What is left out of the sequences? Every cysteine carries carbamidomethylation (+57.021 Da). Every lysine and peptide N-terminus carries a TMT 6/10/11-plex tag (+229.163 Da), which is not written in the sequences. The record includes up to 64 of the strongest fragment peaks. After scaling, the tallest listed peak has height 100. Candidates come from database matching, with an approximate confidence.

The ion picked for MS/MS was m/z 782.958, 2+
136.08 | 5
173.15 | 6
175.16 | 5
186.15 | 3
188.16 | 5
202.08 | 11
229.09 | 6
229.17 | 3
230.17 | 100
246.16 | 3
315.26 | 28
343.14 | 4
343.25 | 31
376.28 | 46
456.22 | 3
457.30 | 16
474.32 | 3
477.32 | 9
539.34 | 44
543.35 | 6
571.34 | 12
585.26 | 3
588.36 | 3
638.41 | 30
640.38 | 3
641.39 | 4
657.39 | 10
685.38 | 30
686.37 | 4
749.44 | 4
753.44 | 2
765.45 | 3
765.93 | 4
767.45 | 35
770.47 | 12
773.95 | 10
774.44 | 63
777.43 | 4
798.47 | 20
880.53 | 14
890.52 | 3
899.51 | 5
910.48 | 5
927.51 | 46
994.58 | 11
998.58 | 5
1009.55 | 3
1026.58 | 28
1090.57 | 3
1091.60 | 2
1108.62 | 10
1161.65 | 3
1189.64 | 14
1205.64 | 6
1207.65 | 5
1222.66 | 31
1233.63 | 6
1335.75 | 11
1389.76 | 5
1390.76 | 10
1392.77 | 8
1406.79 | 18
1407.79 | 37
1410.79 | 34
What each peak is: 136.08 = immonium Y | 229.09 = internal NN | 230.17 = cleaved tag | 315.26 = a1 | 343.14 = internal NNN | 343.25 = b1 | 376.28 = y1 | 456.22 = internal NNNI | 457.30 = b2 | 539.34 = y2 | 543.35 = a3 | 571.34 = b3 | 638.41 = y3 | 657.39 = a4 | 685.38 = b4 | 749.44 = y4-H2O | 767.45 = y4 | 770.47 = a5 | 773.95 = prec-H2O++ | 774.44 = prec-NH3++ | 798.47 = b5 | 880.53 = y5 | 899.51 = a6 | 910.48 = b6-NH3 | 927.51 = b6 | 994.58 = y6 | 998.58 = a7 | 1009.55 = b7-NH3 | 1026.58 = b7 | 1091.60 = y7-NH3 | 1108.62 = y7 | 1161.65 = a8 | 1189.64 = b8 | 1205.64 = y8-NH3 | 1222.66 = y8
Call: INNNIEVYK
ID confidence: confident
PTMs: only the fixed ones; Molecular formula: C65[13C]8H119N15[15N]2O20; Intensity explained: 76%; Bond coverage: 8 of 8

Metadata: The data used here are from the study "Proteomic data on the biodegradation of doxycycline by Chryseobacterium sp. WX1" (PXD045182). Taxon: Chryseobacterium sp. P567. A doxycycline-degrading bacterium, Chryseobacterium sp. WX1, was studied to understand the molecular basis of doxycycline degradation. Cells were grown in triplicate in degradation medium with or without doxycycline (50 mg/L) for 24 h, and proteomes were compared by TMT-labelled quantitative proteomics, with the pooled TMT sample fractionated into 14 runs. The sample: strain: WX1; material: cells; time: 24 h; medium: doxycycline degradation medium. Protease used: trypsin. Acquisition details: instrument Orbitrap Exploris 480, fragmentation HCD.